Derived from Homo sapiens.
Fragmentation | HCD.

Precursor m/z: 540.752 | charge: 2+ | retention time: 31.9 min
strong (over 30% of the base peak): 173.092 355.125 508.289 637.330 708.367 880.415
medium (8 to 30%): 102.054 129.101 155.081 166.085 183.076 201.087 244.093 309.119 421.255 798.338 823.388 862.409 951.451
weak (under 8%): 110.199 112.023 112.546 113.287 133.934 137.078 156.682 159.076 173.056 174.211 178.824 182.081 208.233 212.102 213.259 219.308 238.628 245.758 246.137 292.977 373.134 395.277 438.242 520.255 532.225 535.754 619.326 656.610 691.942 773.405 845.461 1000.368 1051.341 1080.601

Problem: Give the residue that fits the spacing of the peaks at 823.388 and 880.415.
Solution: The spacing of 57.027 matches glycine (G), whose residue mass is 57.021.

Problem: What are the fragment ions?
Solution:
- y1+ +F, 166.09
- y3+ +RV, 421.26
- y4+ +S, 508.29
- y5+ +E, 637.33
- y6+ +A, 708.37
- y7+ +D, 823.39
- y8+ +G, 880.42
- y9+ +A, 951.45
- b2+ +EA, 201.09
- b4+ +GD, 373.13
- y8-H2O+, 862.41
- b2-H2O+, 183.08
- b4-H2O+, 355.13
- b8-H2O+, 798.34
- a1+, 102.05
- a2+, 173.09
- GD internal, 173.06
- AGD internal, 244.09

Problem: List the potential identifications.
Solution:
* EAGDAESRVF (confidence 99%)

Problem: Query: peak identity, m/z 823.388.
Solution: m/z 823.388 = y7+; the last 7 residues (DAESRVF), charge 1+.